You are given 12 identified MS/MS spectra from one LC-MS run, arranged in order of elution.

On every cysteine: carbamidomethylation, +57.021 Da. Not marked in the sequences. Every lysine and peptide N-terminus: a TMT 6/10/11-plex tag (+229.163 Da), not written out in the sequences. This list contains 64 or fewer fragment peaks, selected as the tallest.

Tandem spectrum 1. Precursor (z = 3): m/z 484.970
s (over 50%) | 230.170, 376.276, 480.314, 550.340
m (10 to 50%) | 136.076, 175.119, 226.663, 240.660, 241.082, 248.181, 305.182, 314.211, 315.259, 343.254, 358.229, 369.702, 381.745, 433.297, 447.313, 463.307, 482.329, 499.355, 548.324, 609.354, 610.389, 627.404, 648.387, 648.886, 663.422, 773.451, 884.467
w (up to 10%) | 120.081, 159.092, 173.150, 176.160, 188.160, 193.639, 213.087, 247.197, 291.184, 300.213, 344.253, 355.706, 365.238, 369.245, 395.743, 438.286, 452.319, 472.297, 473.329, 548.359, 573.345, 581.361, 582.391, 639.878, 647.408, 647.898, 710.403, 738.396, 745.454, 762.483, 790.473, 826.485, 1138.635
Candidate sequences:
* RLQYLSSK - very strong
Modifications: only the fixed ones | Molecular formula: C60[13C]8H115N15[15N]2O17 | Calculated monoisotopic mass: 1451.8866 Da | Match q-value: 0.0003 | Protein: AMP deaminase 2 (AMPD2, Q01433) | Organism: Homo sapiens | Observed mass: 1451.888 Da
Fragment annotation:
mz,ion
136.08,imm. Y
193.64,b(1)++
230.17,cleaved tag
314.21,b(3)++
376.28,y(1)
395.74,b(4)++
463.31,y(2)
482.33,b(2)-NH3
499.36,b(2)
550.34,y(3)
610.39,b(3)-NH3
663.42,y(4)
762.48,a(4)
773.45,b(4)-NH3
790.47,b(4)
826.49,y(5)

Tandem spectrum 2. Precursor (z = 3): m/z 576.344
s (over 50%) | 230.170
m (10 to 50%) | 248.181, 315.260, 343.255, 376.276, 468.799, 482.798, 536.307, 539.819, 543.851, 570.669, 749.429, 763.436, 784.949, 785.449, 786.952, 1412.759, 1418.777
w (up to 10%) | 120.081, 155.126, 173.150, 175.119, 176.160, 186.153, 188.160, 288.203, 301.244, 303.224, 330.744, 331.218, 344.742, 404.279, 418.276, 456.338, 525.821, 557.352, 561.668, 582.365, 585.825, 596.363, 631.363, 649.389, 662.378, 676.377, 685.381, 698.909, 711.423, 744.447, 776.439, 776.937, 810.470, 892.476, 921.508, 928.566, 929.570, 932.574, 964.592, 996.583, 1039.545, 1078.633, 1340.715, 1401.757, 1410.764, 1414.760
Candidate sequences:
* TKFENLCK - very strong
Modifications: only the fixed ones | Molecular formula: C69[13C]12H134N15[15N]3O20S | Calculated monoisotopic mass: 1726.0056 Da | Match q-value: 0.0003 | Observed mass: 1726.010 Da
Fragment annotation:
mz,ion
120.08,imm. F
230.17,cleaved tag
303.22,a(1)
331.22,b(1)
344.74,b(2)++
376.28,y(1)
418.28,b(3)++
482.80,b(4)++
536.31,y(2)
539.82,b(5)++
570.67,p-NH3+++
596.36,b(6)++
649.39,y(3)
676.38,b(7)++
698.91,y(7)++
763.44,y(4)
892.48,y(5)
964.59,b(4)
1039.55,y(6)
1078.63,b(5)

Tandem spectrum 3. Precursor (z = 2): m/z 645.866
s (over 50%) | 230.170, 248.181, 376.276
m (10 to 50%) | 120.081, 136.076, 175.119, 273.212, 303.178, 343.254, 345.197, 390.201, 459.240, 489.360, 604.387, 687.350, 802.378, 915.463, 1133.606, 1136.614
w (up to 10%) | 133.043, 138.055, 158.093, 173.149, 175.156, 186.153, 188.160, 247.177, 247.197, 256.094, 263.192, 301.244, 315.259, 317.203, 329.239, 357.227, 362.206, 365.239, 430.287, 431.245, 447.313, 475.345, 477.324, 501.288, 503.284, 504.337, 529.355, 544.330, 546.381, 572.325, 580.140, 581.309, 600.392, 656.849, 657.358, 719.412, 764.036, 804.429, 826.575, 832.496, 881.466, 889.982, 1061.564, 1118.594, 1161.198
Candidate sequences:
* DNLDDIK - very strong
Modifications: only the fixed ones | Molecular formula: C50[13C]8H97N11[15N]2O19 | Calculated monoisotopic mass: 1289.7233 Da | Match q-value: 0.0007 | Protein: Interferon-induced protein 44-like (IFI44L, Q53G44) | Organism: Homo sapiens | Observed mass: 1289.717 Da
Fragment annotation:
mz,ion
230.17,cleaved tag
317.20,a(1)
345.20,b(1)
376.28,y(1)
431.25,a(2)
459.24,b(2)
489.36,y(2)
544.33,a(3)
572.33,b(3)
604.39,y(3)
687.35,b(4)
719.41,y(4)
802.38,b(5)
832.50,y(5)
915.46,b(6)

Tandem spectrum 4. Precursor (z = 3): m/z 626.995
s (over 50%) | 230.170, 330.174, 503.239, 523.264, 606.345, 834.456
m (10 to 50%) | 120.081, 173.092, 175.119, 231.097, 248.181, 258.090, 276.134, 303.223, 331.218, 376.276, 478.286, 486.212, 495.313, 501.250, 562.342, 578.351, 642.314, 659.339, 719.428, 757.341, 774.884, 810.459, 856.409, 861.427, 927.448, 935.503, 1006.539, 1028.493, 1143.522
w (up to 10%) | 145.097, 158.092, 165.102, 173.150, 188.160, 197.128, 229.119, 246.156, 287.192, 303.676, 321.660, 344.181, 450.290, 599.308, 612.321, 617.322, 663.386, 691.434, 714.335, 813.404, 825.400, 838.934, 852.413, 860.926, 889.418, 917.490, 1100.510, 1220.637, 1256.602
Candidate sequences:
* TFQLDTAVDRPCAR - very strong
Modifications: only the fixed ones | Molecular formula: C77[13C]4H132N23[15N]O25S | Calculated monoisotopic mass: 1877.9621 Da | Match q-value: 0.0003 | Protein: Laminin subunit alpha-5 (LAMA5, O15230) | Organism: Homo sapiens | Observed mass: 1877.963 Da
Fragment annotation:
mz,ion
120.08,imm. F
145.10,TA-CO internal
158.09,y(1)-NH3
173.09,TA internal
175.12,y(1)
229.12,LD internal
230.17,cleaved tag
246.16,y(2)
258.09,PC internal
276.13,FQ internal
303.22,a(1)
321.66,y(5)-NH3++
330.17,y(5)++
331.22,b(1)
450.29,a(2)
478.29,b(2)
486.21,y(4)-NH3
503.24,y(4)
523.26,y(9)++
578.35,a(3)
606.35,b(3)
642.31,y(5)-NH3
659.34,y(5)
691.43,a(4)
719.43,b(4)
757.34,y(6)-NH3
774.88,y(13)++
834.46,b(5)
856.41,y(7)-NH3
917.49,b(6)-H2O
927.45,y(8)-NH3
935.50,b(6)
1006.54,b(7)
1028.49,y(9)-NH3
1143.52,y(10)-NH3
1220.64,b(9)
1256.60,y(11)-NH3

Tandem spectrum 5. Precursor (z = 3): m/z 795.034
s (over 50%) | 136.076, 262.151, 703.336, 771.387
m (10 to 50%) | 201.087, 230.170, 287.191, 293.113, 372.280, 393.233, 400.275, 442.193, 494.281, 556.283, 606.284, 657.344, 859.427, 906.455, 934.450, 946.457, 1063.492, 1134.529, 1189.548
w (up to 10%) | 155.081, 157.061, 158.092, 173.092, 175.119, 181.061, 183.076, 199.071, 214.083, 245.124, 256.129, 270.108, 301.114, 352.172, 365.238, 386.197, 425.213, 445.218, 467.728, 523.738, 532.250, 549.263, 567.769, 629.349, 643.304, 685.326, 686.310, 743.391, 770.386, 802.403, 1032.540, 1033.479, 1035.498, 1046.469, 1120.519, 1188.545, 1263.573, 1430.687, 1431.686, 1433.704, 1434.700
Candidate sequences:
* YTYNYEAESSSGVPGTADSR - very strong
Modifications: only the fixed ones | Molecular formula: C99[13C]4H152N25[15N]O39 | Calculated monoisotopic mass: 2382.0815 Da | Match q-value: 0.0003 | Protein: Apolipoprotein B-100 (APOB, P04114) | Organism: Homo sapiens | Observed mass: 2382.080 Da
Fragment annotation:
mz,ion
136.08,imm. Y
155.08,PG internal
158.09,y(1)-NH3
173.09,TA internal
175.12,y(1)
183.08,EA-H2O internal
201.09,EA internal
230.17,cleaved tag
245.12,y(2)-NH3
256.13,PGT internal
262.15,y(2)
293.11,YE internal
352.17,y(7)++
365.24,a(1)
393.23,b(1)
442.19,PGTAD internal
494.28,b(2)
549.26,y(5)
606.28,y(6)
629.35,a(3)
657.34,b(3)
685.33,y(7)-H2O
686.31,y(7)-NH3
703.34,y(7)
743.39,a(4)
771.39,b(4)
802.40,y(8)
859.43,y(9)
906.46,a(5)
934.45,b(5)
946.46,y(10)
1035.50,a(6)
1046.47,b(6)-NH3
1063.49,b(6)
1120.52,y(12)
1134.53,b(7)
1263.57,b(8)

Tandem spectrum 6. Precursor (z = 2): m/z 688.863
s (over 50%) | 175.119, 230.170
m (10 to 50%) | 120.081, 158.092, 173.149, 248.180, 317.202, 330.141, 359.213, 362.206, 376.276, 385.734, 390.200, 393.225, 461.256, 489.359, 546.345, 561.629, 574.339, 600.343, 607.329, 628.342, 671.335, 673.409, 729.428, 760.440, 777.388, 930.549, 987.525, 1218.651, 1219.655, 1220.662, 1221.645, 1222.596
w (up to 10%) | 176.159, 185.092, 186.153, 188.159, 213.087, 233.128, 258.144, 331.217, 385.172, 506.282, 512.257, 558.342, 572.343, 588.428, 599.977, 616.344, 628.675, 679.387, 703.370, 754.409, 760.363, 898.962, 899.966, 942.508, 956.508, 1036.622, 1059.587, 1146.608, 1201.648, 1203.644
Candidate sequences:
* CPLPGTEAFR - very strong
Modifications: only the fixed ones | Molecular formula: C58[13C]4H98N15[15N]O17S | Calculated monoisotopic mass: 1375.7121 Da | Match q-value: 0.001 | Protein: Latent-transforming growth factor beta-binding protein 2 (LTBP2, Q14767) | Organism: Homo sapiens | Observed mass: 1375.711 Da
Fragment annotation:
mz,ion
120.08,imm. F
158.09,y(1)-NH3
175.12,y(1)
230.17,cleaved tag
362.21,a(1)
385.17,PGTE internal
390.20,b(1)
393.23,y(3)
572.34,a(3)
600.34,b(3)
754.41,b(5)
760.36,y(7)-NH3
777.39,y(7)
987.53,y(9)

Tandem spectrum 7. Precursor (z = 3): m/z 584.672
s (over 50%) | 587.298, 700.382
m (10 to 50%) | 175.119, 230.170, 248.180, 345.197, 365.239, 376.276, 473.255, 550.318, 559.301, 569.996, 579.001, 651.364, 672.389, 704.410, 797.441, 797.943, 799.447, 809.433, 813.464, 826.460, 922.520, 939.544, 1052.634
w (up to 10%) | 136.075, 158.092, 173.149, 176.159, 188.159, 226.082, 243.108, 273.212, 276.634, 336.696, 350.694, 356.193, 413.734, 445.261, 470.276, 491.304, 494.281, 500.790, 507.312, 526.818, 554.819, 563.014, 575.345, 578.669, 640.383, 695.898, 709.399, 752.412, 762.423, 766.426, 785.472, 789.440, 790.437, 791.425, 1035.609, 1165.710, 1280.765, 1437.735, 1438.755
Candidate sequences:
* DQLRAIYEVLFR - strong
Modifications: only the fixed ones | Molecular formula: C78[13C]4H131N20[15N]O21 | Calculated monoisotopic mass: 1750.9933 Da | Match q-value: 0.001 | Protein: Plectin (PLEC, Q15149) | Organism: Homo sapiens | Observed mass: 1750.994 Da
Fragment annotation:
mz,ion
136.08,imm. Y
158.09,y(1)-NH3
175.12,y(1)
230.17,cleaved tag
345.20,b(1)
413.73,y(6)++
445.26,a(2)
470.28,y(7)++
473.26,b(2)
578.67,p-H2O+++
579.00,p-NH3+++
640.38,y(10)++
695.90,y(11)-NH3++
704.41,y(11)++
789.44,b(11)++
809.43,y(6)-NH3
813.46,b(5)
826.46,y(6)
922.52,y(7)-NH3
939.54,y(7)

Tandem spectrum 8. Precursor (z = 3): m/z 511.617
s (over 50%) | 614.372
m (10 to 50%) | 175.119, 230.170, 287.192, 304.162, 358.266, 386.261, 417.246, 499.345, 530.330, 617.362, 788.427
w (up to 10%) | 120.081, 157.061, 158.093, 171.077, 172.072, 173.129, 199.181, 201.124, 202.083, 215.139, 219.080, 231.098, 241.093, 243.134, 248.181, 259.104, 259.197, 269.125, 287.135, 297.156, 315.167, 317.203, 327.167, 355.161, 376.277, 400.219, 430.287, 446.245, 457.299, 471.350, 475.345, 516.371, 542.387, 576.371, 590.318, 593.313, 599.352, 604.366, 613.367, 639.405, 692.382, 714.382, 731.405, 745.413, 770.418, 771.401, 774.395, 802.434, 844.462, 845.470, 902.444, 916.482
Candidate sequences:
* GVIDMGNSLIER - very strong
Modifications: only the fixed ones | Molecular formula: C62[13C]4H114N17[15N]O21S | Calculated monoisotopic mass: 1531.8231 Da | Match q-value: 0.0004 | Protein: Spectrin alpha chain, non-erythrocytic 1 (SPTAN1, Q13813) | Organism: Homo sapiens | Observed mass: 1531.829 Da
Fragment annotation:
mz,ion
158.09,y(1)-NH3
172.07,GN internal
173.13,SL-CO internal
175.12,y(1)
201.12,SL internal
202.08,NS internal
215.14,IE-CO internal
230.17,cleaved tag
241.09,GNS-H2O internal
243.13,IE internal
259.10,GNS internal
259.20,a(1)
287.14,y(2)-NH3
287.19,b(1)
297.16,NSL-H2O internal
304.16,y(2)
315.17,NSL internal
358.27,a(2)
386.26,b(2)
400.22,y(3)-NH3
417.25,y(3)
471.35,a(3)
499.35,b(3)
530.33,y(4)
599.35,y(5)-H2O
614.37,b(4)
617.36,y(5)
714.38,y(6)-NH3
731.41,y(6)
745.41,b(5)
770.42,y(7)-H2O
771.40,y(7)-NH3
788.43,y(7)
802.43,b(6)
902.44,y(8)-NH3
916.48,b(7)

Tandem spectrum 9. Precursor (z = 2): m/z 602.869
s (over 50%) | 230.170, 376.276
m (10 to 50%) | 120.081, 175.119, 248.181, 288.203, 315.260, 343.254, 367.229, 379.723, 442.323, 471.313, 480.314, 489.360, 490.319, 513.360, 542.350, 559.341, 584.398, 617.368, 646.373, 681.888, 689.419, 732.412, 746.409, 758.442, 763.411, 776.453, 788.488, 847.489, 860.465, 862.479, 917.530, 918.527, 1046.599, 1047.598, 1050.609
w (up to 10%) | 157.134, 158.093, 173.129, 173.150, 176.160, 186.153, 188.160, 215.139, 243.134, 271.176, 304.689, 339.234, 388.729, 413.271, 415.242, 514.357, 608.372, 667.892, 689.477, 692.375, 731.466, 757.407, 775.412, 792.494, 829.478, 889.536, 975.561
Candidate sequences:
* LVAAFGELR - very strong
Modifications: only the fixed ones | Molecular formula: C53[13C]4H94N13[15N]O14 | Calculated monoisotopic mass: 1203.7178 Da | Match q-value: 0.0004 | Protein: von Willebrand factor A domain-containing protein 8 (VWA8, A3KMH1) | Organism: Homo sapiens | Observed mass: 1203.723 Da
Fragment annotation:
mz,ion
120.08,imm. F
158.09,y(1)-NH3
175.12,y(1)
230.17,cleaved tag
271.18,y(2)-NH3
288.20,y(2)
315.26,a(1)
343.25,b(1)
442.32,b(2)
513.36,b(3)
584.40,b(4)
692.38,y(6)
731.47,b(5)
763.41,y(7)
788.49,b(6)
862.48,y(8)
889.54,a(7)
917.53,b(7)

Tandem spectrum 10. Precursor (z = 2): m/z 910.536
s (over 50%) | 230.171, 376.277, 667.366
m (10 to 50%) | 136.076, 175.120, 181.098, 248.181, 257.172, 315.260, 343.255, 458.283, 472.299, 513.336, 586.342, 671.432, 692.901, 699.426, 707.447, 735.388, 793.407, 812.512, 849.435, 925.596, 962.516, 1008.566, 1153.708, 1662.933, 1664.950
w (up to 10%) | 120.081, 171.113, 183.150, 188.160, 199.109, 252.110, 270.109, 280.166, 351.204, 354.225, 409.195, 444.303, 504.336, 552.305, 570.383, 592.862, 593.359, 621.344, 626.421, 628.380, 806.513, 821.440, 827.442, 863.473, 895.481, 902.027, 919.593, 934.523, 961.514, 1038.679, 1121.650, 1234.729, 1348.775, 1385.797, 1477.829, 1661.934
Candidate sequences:
* LENLLLLDLQHNR - very strong
Modifications: only the fixed ones | Molecular formula: C78[13C]4H139N22[15N]O23 | Calculated monoisotopic mass: 1819.0519 Da | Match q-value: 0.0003 | Protein: Prolargin (PRELP, P51888) | Organism: Homo sapiens | Observed mass: 1819.057 Da
Fragment annotation:
mz,ion
175.12,y(1)
230.17,cleaved tag
315.26,a(1)
343.26,b(1)
409.20,y(3)-NH3
444.30,a(2)
472.30,b(2)
586.34,b(3)
667.37,y(5)
671.43,a(4)
699.43,b(4)
812.51,b(5)
895.48,y(7)
902.03,p-NH3++
925.60,b(6)
1008.57,y(8)
1038.68,b(7)
1121.65,y(9)
1153.71,b(8)
1234.73,y(10)
1348.78,y(11)
1477.83,y(12)

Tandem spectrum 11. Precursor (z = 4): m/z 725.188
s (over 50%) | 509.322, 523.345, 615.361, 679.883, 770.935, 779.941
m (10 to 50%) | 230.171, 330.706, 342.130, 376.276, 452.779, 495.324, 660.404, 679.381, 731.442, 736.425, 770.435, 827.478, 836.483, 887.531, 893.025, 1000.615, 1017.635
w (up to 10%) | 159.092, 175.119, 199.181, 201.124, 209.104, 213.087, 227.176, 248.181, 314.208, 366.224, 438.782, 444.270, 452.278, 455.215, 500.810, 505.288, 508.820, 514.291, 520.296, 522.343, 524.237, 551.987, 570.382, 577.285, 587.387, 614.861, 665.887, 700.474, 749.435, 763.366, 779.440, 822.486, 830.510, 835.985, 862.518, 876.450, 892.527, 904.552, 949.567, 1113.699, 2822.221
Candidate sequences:
* STKEIPDEISILLLGVAHFK - very strong
Modifications: only the fixed ones | Molecular formula: C126[13C]12H228N27[15N]3O36 | Calculated monoisotopic mass: 2896.7246 Da | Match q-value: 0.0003 | Protein: Pigment epithelium-derived factor (SERPINF1, P36955) | Organism: Homo sapiens | Observed mass: 2896.723 Da
Fragment annotation:
mz,ion
199.18,IL-CO internal
201.12,IS internal
209.10,AH internal
213.09,PD internal
227.18,IL internal
230.17,cleaved tag
314.21,ISI internal
330.71,y(3)++
342.13,PDE internal
366.22,y(4)++
376.28,y(1)
444.27,y(6)++
452.78,b(4)++
455.22,EIPD internal
500.81,y(7)++
509.32,b(5)++
523.35,y(2)
615.36,b(7)++
660.40,y(3)
679.88,b(8)++
731.44,y(4)
736.43,b(9)++
770.94,b(10)-H2O++
779.94,b(10)++
827.48,b(11)-H2O++
830.51,y(5)
836.48,b(11)++
887.53,y(6)
892.53,y(14)++
893.03,b(12)++
904.55,b(4)
949.57,b(13)++
1000.62,y(7)
1017.64,b(5)
1113.70,y(8)

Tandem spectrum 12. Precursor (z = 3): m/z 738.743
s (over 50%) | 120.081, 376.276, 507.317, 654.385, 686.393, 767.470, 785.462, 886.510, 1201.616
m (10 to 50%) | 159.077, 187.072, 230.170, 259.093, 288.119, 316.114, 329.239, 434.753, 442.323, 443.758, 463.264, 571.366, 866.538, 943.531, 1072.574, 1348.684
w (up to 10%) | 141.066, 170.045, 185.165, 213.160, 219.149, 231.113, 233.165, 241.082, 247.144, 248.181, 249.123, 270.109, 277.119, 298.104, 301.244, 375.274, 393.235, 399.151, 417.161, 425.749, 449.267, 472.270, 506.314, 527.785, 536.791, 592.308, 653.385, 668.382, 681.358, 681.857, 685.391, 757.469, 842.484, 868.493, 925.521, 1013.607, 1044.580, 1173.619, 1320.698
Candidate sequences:
* VLEDVTGEEFVLFMK - very strong
Modifications: only the fixed ones | Molecular formula: C97[13C]8H166N18[15N]2O29S | Calculated monoisotopic mass: 2213.2059 Da | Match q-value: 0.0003 | Protein: Apoptosis inhibitor 5 (API5, Q9BZZ5) | Organism: Homo sapiens | Observed mass: 2213.207 Da
Fragment annotation:
mz,ion
120.08,imm. F
141.07,TG-H2O internal
159.08,TG internal
185.17,VL-CO internal
187.07,GE internal
213.16,VL internal
219.15,FV-CO internal
230.17,cleaved tag
241.08,EE-H2O internal
247.14,FV internal
249.12,EF-CO internal
259.09,EE internal
270.11,TGE-H2O internal
277.12,EF internal
288.12,TGE internal
298.10,GEE-H2O internal
301.24,a(1)
316.11,GEE internal
329.24,b(1)
376.28,y(1)
417.16,TGEE internal
442.32,b(2)
507.32,y(2)
571.37,b(3)
654.39,y(3)
668.38,b(4)-H2O
686.39,b(4)
757.47,a(5)
767.47,y(4)
785.46,b(5)
866.54,y(5)
868.49,b(6)-H2O
886.51,b(6)
925.52,b(7)-H2O
943.53,b(7)
1013.61,y(6)
1044.58,a(8)
1072.57,b(8)
1173.62,a(9)
1201.62,b(9)
1320.70,a(10)
1348.68,b(10)

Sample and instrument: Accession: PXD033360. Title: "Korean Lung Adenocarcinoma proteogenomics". Sample from Homo sapiens. The sample: material: lung tissue; clinical group: never-smoker lung adenocarcinoma without EGFR or ALK alteration; extract: tryptic peptides, high-pH reversed-phase fraction, global proteome; fraction: 20. Proteins were digested with trypsin. Instrument: Q Exactive (fragmentation by HCD).